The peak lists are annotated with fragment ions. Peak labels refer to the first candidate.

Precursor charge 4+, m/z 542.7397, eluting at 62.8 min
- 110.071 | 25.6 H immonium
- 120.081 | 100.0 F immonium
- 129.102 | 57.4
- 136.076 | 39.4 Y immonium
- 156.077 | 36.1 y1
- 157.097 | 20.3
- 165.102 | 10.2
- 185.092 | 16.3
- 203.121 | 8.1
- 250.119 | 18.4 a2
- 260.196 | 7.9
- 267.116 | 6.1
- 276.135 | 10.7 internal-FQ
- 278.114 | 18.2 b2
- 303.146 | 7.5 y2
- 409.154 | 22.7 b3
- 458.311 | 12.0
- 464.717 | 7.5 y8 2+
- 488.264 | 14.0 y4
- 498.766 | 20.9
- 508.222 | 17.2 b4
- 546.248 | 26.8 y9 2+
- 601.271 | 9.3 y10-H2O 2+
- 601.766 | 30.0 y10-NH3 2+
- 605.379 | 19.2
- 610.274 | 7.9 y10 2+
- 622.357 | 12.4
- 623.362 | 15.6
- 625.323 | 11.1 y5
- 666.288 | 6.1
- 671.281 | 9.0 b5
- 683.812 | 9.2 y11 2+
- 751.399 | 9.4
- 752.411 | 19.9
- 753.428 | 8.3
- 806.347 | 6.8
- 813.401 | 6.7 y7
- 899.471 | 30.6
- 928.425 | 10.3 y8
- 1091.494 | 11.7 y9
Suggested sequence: NYMVYMFQYDSTHGKFH
Match confidence: 0.99
Calculated mass: 2166.9292 Da
Explained intensity: 61%
Backbone bonds with an ion: 13 of 16
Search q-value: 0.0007
Protein's organism: Homo sapiens
Neutral mass: 2166.930 Da

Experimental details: Organisms in this study: Escherichia coli and Homo sapiens. Conditions of this sample: strain: A549; material: cells. Protease treatment was omitted before the peptides were measured. Note that the data were acquired on Orbitrap Exploris 480 with HCD fragmentation.